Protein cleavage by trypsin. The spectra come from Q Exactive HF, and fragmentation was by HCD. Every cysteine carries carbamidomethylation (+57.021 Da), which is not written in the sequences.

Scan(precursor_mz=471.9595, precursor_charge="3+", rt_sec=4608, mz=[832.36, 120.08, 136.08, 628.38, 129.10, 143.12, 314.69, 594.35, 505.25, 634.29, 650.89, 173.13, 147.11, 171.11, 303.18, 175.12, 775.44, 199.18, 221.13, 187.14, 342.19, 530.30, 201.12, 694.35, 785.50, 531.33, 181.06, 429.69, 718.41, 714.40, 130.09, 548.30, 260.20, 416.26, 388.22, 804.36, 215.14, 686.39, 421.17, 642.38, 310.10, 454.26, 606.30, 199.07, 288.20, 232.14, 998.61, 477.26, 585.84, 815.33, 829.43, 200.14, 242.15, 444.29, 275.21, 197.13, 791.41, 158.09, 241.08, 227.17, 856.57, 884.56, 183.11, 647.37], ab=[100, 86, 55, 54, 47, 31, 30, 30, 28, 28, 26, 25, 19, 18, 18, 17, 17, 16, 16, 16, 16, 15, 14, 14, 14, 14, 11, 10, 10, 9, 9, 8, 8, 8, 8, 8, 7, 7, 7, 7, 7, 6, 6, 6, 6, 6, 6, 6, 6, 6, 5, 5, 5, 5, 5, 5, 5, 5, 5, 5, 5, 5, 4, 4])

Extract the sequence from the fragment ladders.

For precursor m/z 471.9595 and charge 3+: neutral mass 1412.857 Da.

For the y series, read from the C-terminus and start from water plus a proton (19.018):
y1 175.12: +156.10 = R
y2 232.14: +57.02 = G
y3 303.18: +71.04 = A
y4 416.26: +113.08 = L/I
y5 530.30: +114.04 = N
y(n) 686.39: +156.09 = a mass that would fit R, or G + V
From the end of the y ladder to the whole peptide (MH+): 727.47 = a stretch that the mass alone does not identify

Beginning at a proton (1.007), read the b ions from the N-terminus:
b2 227.17: +226.16 = a gap consistent with L/I + L/I
b(n) 785.50: +558.33 = a stretch that the mass alone does not identify
b(n) 884.56: +99.06 = V
b(n) 998.61: +114.05 = N

Across the two ladders, b 227.17 to the complement of y 686.39: 501.31 = a stretch that the mass alone does not identify
Across the two ladders, b 785.50 to the complement of y 686.39: 57.02 = G

Together the steps give <226.16><501.31>GVNLAGR, with each open stretch written as its mass. Each L may be isoleucine.

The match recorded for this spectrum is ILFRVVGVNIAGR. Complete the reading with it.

- IL: calculated 226.168, observed 226.16
- FRVV: calculated 501.306, observed 501.31
The peptide's calculated mass is 1412.862 Da.

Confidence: 99%
Annotated peaks: 120.08 [immonium F], 158.09 [y1-NH3], 175.12 [y1], 199.18 [a2], 227.17 [b2], 232.14 [y2], 242.15 [IAG internal], 303.18 [y3], 416.26 [y4], 530.30 [y5], 585.84 [y11-NH3(2+)], 594.35 [y11(2+)], 642.38 [y12-NH3(2+)], 650.89 [y12(2+)], 686.39 [y7], 785.50 [b7], 856.57 [a8], 884.56 [b8], 998.61 [b9]